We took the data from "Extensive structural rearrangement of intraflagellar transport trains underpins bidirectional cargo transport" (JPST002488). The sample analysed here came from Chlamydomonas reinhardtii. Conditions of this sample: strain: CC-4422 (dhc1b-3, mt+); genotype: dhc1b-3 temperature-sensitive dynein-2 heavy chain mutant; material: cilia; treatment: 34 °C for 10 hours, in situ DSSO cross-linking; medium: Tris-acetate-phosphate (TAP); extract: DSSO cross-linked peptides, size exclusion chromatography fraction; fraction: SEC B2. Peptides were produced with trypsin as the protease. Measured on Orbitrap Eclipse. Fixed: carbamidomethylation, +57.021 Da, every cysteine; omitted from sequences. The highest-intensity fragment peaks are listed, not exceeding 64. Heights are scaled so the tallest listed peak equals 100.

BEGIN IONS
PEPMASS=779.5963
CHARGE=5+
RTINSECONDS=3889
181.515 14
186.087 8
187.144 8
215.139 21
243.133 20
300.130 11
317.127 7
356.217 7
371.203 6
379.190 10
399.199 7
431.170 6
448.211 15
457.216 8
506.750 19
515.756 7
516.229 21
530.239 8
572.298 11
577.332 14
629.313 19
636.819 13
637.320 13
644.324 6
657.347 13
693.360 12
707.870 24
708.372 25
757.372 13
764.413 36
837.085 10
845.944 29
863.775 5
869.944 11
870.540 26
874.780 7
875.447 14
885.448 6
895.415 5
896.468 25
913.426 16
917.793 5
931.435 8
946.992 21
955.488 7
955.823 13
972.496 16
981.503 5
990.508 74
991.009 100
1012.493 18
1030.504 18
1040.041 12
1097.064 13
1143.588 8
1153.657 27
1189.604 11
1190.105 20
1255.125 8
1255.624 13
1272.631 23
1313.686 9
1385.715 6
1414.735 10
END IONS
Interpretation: ITDADIQSSVLEIMGQNVSTTYITCPADPNKTLGIK
Confidence in the match: confident, 99%
Other candidates: none
Molecular formula: C167H277N43O59S2
Matched intensity: 80%
Cleavages seen: 21 of 35
From protein: Cilia- and flagella-associated protein 20 (CFAP20, A8IU92)
Location: 37-72
Stretches of unproven order: I1-T2, D3-D5, G15-Q16, P26-D28, P29-K36
Ion assignments: {"internal GQ": 186.087, "a2": 187.144, "b2": 215.139, "internal LE": 243.133, "internal GQN": 300.130, "internal MGQ": 317.127, "internal LEI": 356.217, "internal GQNV": 399.199, "internal MGQN": 431.170, "b5": 516.229, "y11++": 577.332, "b6": 629.313, "y12++": 657.347, "y13++": 707.870, "y13++ isotope": 708.372, "b7": 757.372, "y14++": 764.413, "y23+++": 837.085, "y15++": 845.944, "y8": 870.540, "y24+++": 874.780, "y16++": 896.468, "b9-H2O": 913.426, "y25+++": 917.793, "b9": 931.435, "y17++": 946.992, "y26+++": 955.488, "y26+++ isotope": 955.823, "y18-H2O++": 981.503, "y18++": 990.508, "y18++ isotope": 991.009, "b10-H2O": 1012.493, "b10": 1030.504, "y19++": 1040.041, "y20++": 1097.064, "b11": 1143.588, "y11": 1153.657, "y22++": 1189.604, "y22++ isotope": 1190.105, "y23++": 1255.125, "y23++ isotope": 1255.624, "b12": 1272.631, "y12": 1313.686, "b13": 1385.715, "y13": 1414.735}